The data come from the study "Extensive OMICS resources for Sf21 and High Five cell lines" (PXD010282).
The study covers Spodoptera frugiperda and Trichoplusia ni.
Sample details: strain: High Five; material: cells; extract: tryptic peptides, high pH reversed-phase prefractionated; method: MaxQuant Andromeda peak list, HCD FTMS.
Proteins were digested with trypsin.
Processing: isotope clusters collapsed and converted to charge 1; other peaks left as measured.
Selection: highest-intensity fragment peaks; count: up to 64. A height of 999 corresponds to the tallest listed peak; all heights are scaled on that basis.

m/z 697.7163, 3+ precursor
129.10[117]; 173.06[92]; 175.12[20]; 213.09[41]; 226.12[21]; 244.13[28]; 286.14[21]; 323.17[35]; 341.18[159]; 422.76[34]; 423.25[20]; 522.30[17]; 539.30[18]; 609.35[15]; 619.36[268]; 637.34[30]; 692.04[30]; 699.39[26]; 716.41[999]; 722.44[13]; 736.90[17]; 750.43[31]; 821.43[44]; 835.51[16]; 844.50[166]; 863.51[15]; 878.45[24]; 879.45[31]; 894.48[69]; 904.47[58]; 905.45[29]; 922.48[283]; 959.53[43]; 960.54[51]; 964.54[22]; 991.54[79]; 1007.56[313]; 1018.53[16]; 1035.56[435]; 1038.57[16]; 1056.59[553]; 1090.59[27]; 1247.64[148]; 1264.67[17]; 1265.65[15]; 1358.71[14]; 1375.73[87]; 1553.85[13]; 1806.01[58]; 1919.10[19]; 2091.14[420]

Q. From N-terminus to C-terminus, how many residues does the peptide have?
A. The peptide has 19 residues.

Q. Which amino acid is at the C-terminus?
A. Arginine [R].

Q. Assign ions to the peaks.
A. 175.12 [y(1) +R], 522.30 [y(4) +VFT], 619.36 [y(5) +P], 716.41 [y(6) +P], 844.50 [y(7) +K], 422.76 [y(7)^2+], 959.53 [y(8) +D], 1056.59 [y(9) +P], 1806.01 [y(17)], 1919.10 [y(18) +L], 173.06 [b(1) +[Carbamyl]-E], 286.14 [b(2) +L], 539.30 [b(4) +PR], 821.43 [b(8)], 922.48 [b(9) +T], 1035.56 [b(10) +L], 1247.64 [b(12) +PD], 1375.73 [b(13) +K], 736.90 [b(14)^2+ +P], 699.39 [y(6)-NH3], 1038.57 [y(9)-H2O], 904.47 [b(9)-H2O], 905.45 [b(9)-NH3], 1018.53 [b(10)-NH3], 1358.71 [b(13)-NH3], 894.48 [a(9)], 1007.56 [a(10)], 692.04 [prec-NH3^3+], 2091.14 [prec], 213.09 [internal PD], 226.12 [internal PGA], 244.13 [internal DK], 341.18 [internal PDK], 960.54 [y(8) 13C]

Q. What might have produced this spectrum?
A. [Carbamyl]-ELPRPGAGTLPDKPPVFTR [90%]

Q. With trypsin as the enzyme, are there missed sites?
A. None present.